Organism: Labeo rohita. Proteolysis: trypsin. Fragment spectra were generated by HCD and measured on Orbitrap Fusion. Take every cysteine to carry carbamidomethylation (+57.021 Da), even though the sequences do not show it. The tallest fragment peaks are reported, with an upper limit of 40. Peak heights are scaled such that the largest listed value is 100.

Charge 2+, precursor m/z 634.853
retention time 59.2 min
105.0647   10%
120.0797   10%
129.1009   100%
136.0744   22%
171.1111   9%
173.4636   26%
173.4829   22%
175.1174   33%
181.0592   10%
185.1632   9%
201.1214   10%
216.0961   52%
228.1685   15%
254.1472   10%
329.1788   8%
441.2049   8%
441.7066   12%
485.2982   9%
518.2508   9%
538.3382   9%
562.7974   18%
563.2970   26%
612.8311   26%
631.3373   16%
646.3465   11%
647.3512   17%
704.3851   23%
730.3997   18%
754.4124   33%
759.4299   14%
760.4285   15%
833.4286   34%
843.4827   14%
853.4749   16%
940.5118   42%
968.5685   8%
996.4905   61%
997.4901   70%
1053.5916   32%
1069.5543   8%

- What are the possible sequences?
  SQLSVSELLHR - near certain, 99%

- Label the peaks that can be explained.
  175.1174 y1 | 216.0961 b2 | 329.1788 b3 | 538.3382 y4 | 754.4124 y6 | 853.4749 y7 | 940.5118 y8 | 1053.5916 y9